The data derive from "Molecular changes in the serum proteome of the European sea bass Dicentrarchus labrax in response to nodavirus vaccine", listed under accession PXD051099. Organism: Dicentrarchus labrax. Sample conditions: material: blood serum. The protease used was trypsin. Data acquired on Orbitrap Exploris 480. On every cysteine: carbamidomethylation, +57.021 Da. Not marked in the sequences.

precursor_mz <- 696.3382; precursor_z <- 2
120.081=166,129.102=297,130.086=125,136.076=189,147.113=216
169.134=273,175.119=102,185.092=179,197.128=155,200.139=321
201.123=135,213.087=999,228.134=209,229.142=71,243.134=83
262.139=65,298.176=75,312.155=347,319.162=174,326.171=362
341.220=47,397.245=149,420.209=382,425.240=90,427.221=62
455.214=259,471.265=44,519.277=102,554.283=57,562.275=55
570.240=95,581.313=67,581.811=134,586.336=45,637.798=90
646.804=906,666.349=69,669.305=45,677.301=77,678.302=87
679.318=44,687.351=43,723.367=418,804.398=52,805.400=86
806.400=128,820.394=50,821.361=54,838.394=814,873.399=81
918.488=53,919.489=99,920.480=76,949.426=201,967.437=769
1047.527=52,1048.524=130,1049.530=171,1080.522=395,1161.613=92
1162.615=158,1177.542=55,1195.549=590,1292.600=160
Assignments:
m/z 147.113: y1
m/z 262.139: y2
m/z 319.162: y3
m/z 420.209: y4
m/z 519.277: y5
m/z 666.349: y6
m/z 723.367: y7
m/z 838.394: y8
m/z 967.437: y9
m/z 1080.522: y10
m/z 1195.549: y11
m/z 1292.600: y12
m/z 646.804: y12²⁺
m/z 197.128: b2
m/z 312.155: b3
m/z 425.240: b4
m/z 554.283: b5
m/z 669.305: b6
m/z 873.399: b8
m/z 129.102: y1-H2O
m/z 130.086: y1-NH3
m/z 821.361: y8-NH3
m/z 949.426: y9-H2O
m/z 1177.542: y11-H2O
m/z 637.798: y12-H2O²⁺
m/z 169.134: a2
m/z 397.245: a4
m/z 185.092: PD-CO internal
m/z 201.123: VT internal
m/z 213.087: PD internal
m/z 243.134: IE internal
m/z 326.171: PDI internal
m/z 455.214: PDIE internal
m/z 570.240: PDIEN[Deamidated] internal
m/z 120.081: imm(F)
Potential peptides:
* VPDIEN[Deamidated]GFVTGDK (confidence 99%)
Elemental formula: C61H94N14O23
Theoretical neutral mass: 1390.6616 Da
Precursor mass error: +0.2 ppm
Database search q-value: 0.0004
From protein: Sushi domain-containing protein (A0A8C4NNZ1)
Position in protein: 212-224
Species: Dicentrarchus labrax
Observed mass: 1390.662 Da
Residues whose order the peaks leave open: none